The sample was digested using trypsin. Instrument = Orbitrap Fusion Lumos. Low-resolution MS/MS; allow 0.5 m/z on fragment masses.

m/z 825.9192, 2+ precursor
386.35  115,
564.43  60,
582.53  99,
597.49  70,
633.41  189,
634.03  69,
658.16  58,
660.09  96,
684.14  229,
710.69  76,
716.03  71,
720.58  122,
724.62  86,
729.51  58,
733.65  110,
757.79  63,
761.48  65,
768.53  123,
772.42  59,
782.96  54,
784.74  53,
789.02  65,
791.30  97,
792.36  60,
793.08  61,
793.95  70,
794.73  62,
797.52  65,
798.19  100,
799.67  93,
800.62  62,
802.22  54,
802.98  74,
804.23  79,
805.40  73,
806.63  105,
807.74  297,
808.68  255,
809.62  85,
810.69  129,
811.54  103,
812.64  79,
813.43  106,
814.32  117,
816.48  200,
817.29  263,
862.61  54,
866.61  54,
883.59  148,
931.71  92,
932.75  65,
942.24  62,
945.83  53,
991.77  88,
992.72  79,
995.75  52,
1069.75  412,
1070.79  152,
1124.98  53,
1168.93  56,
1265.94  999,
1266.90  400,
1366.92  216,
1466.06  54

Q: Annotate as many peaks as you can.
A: 386.35: b4+, 564.43: b6-H2O+, 582.53: b6+, 633.41: y10++, 684.14: y11++, 720.58: y6+, 724.62: y12-H2O++, 733.65: y12++, 768.53: b7+, 797.52: y13++, 817.29: parent-H2O++, 866.61: y7-NH3+, 883.59: y7+, 931.71: b8+, 932.75: b8+ iso1, 1069.75: y8+, 1070.79: y8+ iso1, 1265.94: y10+, 1266.90: y10+ iso1, 1366.92: y11+, 1466.06: y12+

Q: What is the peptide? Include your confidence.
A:
- GQVTPVWYNM(+15.99)LAQK - 99%

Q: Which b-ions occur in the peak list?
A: b4, b6, b7 and b8.

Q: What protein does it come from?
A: Peptidase A1 domain-containing protein (SELMODRAFT_166719, D8QZN2), residues 204 to 217 (not unique: other genes encoding it, 3).

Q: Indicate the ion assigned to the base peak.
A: The ion y10+ gives the peak at m/z 1265.94; it corresponds to the last 10 residues (PVWYNMLAQK), charge 1+.